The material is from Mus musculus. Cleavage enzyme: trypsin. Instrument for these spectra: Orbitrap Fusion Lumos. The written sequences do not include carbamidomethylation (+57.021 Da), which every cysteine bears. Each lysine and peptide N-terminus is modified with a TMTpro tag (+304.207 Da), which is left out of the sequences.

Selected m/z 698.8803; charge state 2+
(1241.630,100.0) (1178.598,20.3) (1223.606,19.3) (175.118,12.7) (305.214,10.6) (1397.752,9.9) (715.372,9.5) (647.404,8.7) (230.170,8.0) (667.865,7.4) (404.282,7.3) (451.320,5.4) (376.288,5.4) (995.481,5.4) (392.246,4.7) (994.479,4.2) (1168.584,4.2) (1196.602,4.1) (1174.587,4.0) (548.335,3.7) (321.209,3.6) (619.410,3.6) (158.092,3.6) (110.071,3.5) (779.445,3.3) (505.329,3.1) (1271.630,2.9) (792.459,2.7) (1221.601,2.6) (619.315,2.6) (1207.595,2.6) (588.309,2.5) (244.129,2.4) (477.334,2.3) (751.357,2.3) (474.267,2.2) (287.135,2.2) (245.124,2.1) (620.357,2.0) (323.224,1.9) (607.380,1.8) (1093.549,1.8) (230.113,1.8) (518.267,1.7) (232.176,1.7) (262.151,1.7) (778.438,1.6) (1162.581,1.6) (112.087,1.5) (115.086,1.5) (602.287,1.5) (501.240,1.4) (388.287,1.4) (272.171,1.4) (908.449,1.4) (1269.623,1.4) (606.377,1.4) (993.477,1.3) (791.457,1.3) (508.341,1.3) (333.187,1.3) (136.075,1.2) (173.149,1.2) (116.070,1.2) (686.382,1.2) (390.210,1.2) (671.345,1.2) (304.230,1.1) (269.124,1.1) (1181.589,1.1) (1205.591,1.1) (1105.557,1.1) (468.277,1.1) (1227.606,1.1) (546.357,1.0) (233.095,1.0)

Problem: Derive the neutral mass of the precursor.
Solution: M = (m/z − 1.00728) × 2 = 1395.746 Da.

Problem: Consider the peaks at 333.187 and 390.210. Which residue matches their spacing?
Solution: The interval measures 57.023 and matches glycine (G), residue mass 57.021.

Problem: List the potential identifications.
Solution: VSGVMTQGASR
Match probability: 99%

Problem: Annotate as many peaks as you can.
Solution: 175.118 -> y1 | 262.151 -> y2 | 333.187 -> y3 | 390.210 -> y4 | 518.267 -> y5 | 619.315 -> y6 | 993.477 -> y10 | 404.282 -> b1 | 548.335 -> b3 | 647.404 -> b4 | 778.438 -> b5 | 158.092 -> y1-17 | 245.124 -> y2-17 | 501.240 -> y5-17 | 602.287 -> y6-17 | 376.288 -> a1 | 619.410 -> a4 | 112.087 -> Imm-R-17 | 305.214 -> cleaved tag

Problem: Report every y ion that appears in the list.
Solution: y1, y2, y3, y4, y5, y6 and y10.

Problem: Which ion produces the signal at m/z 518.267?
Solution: m/z 518.267 = y5; the last 5 residues (QGASR), charge 1+.

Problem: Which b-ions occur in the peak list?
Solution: b1, b3, b4 and b5.

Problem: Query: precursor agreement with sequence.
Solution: A theoretical m/z of 698.8805 puts the error at -0.3 ppm.